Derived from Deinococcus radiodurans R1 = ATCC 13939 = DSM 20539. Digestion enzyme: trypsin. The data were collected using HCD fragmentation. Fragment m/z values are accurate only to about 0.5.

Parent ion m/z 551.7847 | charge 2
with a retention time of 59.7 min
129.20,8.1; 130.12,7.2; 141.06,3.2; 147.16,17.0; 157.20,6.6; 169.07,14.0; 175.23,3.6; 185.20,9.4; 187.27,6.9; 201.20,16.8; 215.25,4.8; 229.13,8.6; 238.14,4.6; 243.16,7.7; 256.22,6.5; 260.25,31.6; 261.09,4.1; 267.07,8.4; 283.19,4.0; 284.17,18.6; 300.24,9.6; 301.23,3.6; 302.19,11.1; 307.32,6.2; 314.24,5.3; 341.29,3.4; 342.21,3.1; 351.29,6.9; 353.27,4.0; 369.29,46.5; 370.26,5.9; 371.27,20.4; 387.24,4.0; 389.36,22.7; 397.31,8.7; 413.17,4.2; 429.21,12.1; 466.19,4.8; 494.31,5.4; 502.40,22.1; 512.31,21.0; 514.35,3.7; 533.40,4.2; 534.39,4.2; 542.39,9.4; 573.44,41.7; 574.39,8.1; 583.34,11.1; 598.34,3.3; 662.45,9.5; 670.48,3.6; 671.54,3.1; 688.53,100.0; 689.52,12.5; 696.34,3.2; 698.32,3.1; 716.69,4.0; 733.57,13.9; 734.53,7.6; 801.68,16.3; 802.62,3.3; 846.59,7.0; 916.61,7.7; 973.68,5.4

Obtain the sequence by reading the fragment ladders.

The precursor, m/z 551.7847 with charge state 2+, has neutral mass 1101.555 Da.

y series read C-terminus first; origin at water plus a proton (19.018):
y1 147.16: +128.14 = K/Q
y2 260.25: +113.09 = L/I
y3 389.36: +129.11 = E
y4 502.40: +113.04 = L/I
y5 573.44: +71.04 = A
y6 688.53: +115.09 = D
y7 801.68: +113.15 = L/I
y8 916.61: +114.93 = D
y9 973.68: +57.07 = G
Going from the last y ion to the whole peptide (MH+): 128.88 = E

The b ladder begins at 1.007 (a proton) and is read from the N-terminus:
b? 187.27: +186.26 = a mass that would fit W, or A + D, or E + G, or S + V
b? 302.19: +114.92 = D

So the match is EGDIDAIELK, and its mass works out to 1101.555 Da. The steps do not tell L from I or K from Q, so the letters chosen there are not shown by the ladders.

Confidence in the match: near certain, 99%
Fragment assignments: 688.53 y6, 573.44 y5, 260.25 y2, 389.36 y3, 502.40 y4, 512.31 b5-H2O, 371.27 y3-H2O, 284.17 b3-H2O, 147.16 y1, 801.68 y7, 169.07 b2-H2O, 689.52 y6 13C, 302.19 b3, 583.34 b6-H2O, 397.31 b4-H2O, 574.39 y5 13C, 129.20 y1-H2O, 243.16 y2-NH3, 916.61 y8, 187.27 b2, 973.68 y9, 387.24 a4, 670.48 y6-H2O, 802.62 y7 13C, 696.34 b7-H2O